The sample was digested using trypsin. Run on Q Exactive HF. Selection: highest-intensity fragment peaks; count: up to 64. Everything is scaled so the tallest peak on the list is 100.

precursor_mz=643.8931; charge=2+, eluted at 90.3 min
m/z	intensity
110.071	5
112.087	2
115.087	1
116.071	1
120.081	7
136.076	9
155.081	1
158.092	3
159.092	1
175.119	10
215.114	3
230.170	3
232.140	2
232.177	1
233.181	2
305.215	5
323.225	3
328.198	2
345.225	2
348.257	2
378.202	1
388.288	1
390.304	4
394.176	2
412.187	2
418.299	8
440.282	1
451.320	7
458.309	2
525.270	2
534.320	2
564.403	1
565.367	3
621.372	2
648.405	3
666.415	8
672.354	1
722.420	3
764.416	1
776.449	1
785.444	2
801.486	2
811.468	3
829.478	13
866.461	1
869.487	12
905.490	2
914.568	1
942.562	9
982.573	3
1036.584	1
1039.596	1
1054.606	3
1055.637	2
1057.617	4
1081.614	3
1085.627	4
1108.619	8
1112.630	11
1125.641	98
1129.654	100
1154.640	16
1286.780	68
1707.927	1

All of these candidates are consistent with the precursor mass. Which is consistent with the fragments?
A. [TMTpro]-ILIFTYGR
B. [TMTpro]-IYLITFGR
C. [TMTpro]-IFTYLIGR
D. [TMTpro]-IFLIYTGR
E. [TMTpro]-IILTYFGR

(C)

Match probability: 0.99
Marked peaks: {"imm R-NH3": 112.087, "imm F": 120.081, "imm Y": 136.076, "y1-NH3": 158.092, "y1": 175.119, "y2-NH3": 215.114, "y2": 232.140, "intact tag": 305.215, "y3-NH3": 328.198, "y3": 345.225, "int(TYL)": 378.202, "a1": 390.304, "int(FTY-H2O)": 394.176, "int(FTY)": 412.187, "b1": 418.299, "y4": 458.309, "int(FTYL)": 525.270, "b2": 565.367, "y5": 621.372, "b3-H2O": 648.405, "b3": 666.415, "y6": 722.420, "a4": 801.486, "b4-H2O": 811.468, "b4": 829.478, "y7": 869.487, "a5": 914.568, "b5": 942.562, "b6": 1055.637, "precursor": 1286.780}